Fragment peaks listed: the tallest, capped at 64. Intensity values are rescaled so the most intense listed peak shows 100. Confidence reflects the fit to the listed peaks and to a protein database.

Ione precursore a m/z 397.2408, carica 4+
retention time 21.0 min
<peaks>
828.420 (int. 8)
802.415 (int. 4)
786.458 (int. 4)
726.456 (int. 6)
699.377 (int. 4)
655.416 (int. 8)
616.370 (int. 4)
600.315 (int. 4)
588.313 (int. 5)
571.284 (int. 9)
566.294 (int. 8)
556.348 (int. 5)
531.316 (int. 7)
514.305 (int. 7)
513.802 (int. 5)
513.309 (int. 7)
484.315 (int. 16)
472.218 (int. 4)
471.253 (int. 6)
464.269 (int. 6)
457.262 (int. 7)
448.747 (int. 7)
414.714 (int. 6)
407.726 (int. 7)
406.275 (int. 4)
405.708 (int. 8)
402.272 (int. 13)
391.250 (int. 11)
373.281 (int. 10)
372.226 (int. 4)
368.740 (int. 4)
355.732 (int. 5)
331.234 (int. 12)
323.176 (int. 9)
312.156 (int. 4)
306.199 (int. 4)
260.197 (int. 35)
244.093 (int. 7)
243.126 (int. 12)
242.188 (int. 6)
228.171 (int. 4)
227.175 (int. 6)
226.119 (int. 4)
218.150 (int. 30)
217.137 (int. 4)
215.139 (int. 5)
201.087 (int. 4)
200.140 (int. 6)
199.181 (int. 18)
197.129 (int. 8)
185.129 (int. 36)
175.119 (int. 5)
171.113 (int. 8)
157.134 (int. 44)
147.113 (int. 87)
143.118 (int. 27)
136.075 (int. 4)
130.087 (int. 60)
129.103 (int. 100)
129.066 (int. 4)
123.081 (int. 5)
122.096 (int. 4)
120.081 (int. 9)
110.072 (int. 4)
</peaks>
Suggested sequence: LAVKDKALMDQIIK [99%]
Formula: C71H128N18O20S; Error: +4.3 ppm; Intensity explained: 59%; From protein: Uncharacterized protein (NITMOv2_4476, A0A0K2GIT2); Residues whose order the peaks leave open: L1-A2, V3-K6, L8-M9, D10-Q11
Ions assigned:
* 147.113 = y1 +K
* 260.197 = y2 +I
* 373.281 = y3 +I
* 616.370 = y5 +DQ
* 185.129 = b2 +LA
* 655.416 = b6
* 726.456 = b7 +A
* 129.103 = y1-H2O
* 130.087 = y1-NH3
* 242.188 = y2-H2O
* 484.315 = y4-NH3
* 457.262 = y8-H2O²⁺
* 157.134 = a2
* 199.181 = int(II-CO)
* 200.140 = int(KA)
* 227.175 = int(II)
* 228.171 = int(VK)
* 244.093 = int(DQ)
* 372.226 = int(KDK)
Probable co-eluting peptide: VAREDKEILEALAK, charge 4, m/z 396.98; its peaks: b2 171.113, y2 218.150, y3 331.234, y4 402.272, y5 531.316, b5 571.284, b6 699.377, b7 828.420

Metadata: The analysed material came from Nitrospira moscoviensis. Experimental condition: strain: M-1; genome: NZ_CP011801.1; material: cells; medium: NOB mineral salts medium with nitrite; setting: membrane bioreactor, steady state; extract: membrane protein fraction (DDM solubilised). The proteins underwent trypsin digestion. Acquired on Q Exactive.